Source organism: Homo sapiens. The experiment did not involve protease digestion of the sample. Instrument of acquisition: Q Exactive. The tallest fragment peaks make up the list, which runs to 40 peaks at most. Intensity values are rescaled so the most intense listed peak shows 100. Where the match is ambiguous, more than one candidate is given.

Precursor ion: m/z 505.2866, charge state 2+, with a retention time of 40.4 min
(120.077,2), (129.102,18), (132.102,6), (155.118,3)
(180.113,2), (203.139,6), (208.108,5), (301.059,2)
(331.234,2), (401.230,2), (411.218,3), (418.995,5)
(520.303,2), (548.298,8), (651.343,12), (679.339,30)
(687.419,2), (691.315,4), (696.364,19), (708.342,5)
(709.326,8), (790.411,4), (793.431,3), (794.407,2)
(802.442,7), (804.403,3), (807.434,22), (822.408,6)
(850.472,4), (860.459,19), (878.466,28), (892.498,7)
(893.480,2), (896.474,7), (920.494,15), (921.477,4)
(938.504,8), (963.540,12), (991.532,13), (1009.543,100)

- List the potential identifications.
  RPFFMKAL (confident, 99%)

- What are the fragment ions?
  132.102,y(1)
203.139,y(2)
331.234,y(3)
401.230,b(3)
520.303,a(4)
548.298,b(4)
651.343,a(5)
679.339,b(5)
790.411,b(6)-NH3
807.434,b(6)
850.472,a(7)
860.459,b(7)-H2O
878.466,b(7)

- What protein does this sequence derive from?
  Aromatase (CYP19A1, P11511), residues 145 to 152.

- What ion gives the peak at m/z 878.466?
  For m/z 878.466, the assignment is b(7): the first 7 residues (RPFFMKA), charge 1+.